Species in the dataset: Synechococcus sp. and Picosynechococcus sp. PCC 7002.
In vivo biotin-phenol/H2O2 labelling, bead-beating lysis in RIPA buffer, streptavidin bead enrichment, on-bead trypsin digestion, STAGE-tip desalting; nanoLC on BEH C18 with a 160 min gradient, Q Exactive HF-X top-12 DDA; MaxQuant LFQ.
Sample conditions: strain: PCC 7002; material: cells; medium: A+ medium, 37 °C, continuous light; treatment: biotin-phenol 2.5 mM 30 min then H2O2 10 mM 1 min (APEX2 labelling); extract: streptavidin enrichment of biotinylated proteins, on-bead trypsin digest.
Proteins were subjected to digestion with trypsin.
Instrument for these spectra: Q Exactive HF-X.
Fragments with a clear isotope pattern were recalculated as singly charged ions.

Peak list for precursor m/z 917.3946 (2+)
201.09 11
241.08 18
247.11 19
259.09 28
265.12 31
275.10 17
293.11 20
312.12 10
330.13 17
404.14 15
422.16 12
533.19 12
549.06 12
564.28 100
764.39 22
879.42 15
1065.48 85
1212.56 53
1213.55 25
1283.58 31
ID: EYEEAFGEDTVPYER
Assignment confidence: 99%
Modifications: none
Elemental formula: C81H112N18O31
Calculated monoisotopic mass: 1832.7741 Da
Share of listed intensity explained: 90%
Bonds covered: 8 of 14
Peak annotations:
mz,ion
564.28,y(4)
764.39,y(6)
879.42,y(7)
1065.48,y(9)
1212.56,y(10)
1283.58,y(11)
293.11,b(2)
422.16,b(3)
275.10,b(2)-H2O
404.14,b(3)-H2O
533.19,b(4)-H2O
265.12,a(2)
201.09,internal EA
241.08,internal EE-H2O
259.09,internal EE
312.12,internal EEA-H2O
330.13,internal EEA